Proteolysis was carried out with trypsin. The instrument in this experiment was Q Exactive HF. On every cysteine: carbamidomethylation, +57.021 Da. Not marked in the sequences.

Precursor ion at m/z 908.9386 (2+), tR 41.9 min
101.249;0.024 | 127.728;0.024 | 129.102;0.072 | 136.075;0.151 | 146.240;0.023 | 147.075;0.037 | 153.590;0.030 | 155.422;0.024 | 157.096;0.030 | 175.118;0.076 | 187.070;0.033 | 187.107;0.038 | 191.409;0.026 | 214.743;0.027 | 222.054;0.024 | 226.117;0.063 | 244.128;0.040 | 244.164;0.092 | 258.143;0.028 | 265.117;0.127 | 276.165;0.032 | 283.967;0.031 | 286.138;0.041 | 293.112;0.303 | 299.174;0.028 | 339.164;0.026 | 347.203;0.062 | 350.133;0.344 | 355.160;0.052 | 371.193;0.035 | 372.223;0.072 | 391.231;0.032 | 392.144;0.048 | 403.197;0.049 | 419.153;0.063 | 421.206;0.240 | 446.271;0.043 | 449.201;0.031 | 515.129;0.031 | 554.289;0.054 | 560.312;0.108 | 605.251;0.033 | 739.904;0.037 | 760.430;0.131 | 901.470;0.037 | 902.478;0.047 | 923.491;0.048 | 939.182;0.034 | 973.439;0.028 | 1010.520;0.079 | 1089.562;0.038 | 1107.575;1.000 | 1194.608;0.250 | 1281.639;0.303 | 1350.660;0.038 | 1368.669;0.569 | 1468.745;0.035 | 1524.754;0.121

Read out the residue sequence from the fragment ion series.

A precursor at m/z 908.9386 with charge 2+ means a neutral mass of 1815.863 Da.

y ions in order from the C-terminus, measured from water plus a proton (19.018):
y1 175.118: +156.100 = R
y2 276.165: +101.047 = T
y3 347.203: +71.038 = A
y4 446.271: +99.068 = V
y5 560.312: +114.041 = N
y7 760.430: +200.118 = a gap (could be L/I + S, or T + V, in either order)
y8 923.491: +163.061 = Y
y9 1010.520: +87.029 = S
y10 1107.575: +97.055 = P
y11 1194.608: +87.033 = S
y12 1281.639: +87.031 = S
y13 1368.669: +87.030 = S
y? 1524.754: +156.085 = a gap (could be R, or G + V, in either order)
From the final y ion to the full peptide (MH+): 292.12 = a gap (could be E + Y, in either order)

Start at 1.007 (a proton) and follow the b series from the N-terminus:
b2 293.112: +292.105 = a gap (could be E + Y, in either order)
b3 350.133: +57.021 = G
b4 449.201: +99.068 = V

Combined: (292.105 Da)GVSSSPSY(200.118 Da)NVATR. These steps give only the mass of each gap.

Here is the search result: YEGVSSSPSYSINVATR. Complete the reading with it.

YE accounts for the 292.105 gap (calc. 292.106).
SI accounts for the 200.118 gap (calc. 200.116).
Calculated mass 1815.864 Da; observed 1815.863 Da.

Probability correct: 99%
Ion assignments: 129.102 (internal GV-CO) | 136.075 (imm(Y)) | 157.096 (internal GV) | 175.118 (y1) | 187.070 (internal EG) | 187.107 (internal VS) | 226.117 (internal GVS-H2O) | 244.128 (internal GVS) | 265.117 (a2) | 276.165 (y2) | 286.138 (internal EGV) | 293.112 (b2) | 347.203 (y3) | 350.133 (b3) | 421.206 (a4) | 446.271 (y4) | 449.201 (b4) | 554.289 (y10²⁺) | 560.312 (y5) | 605.251 (b6-H2O) | 760.430 (y7) | 923.491 (y8) | 1010.520 (y9) | 1089.562 (y10-H2O) | 1107.575 (y10) | 1194.608 (y11) | 1281.639 (y12) | 1350.660 (y13-H2O) | 1368.669 (y13) | 1524.754 (y15)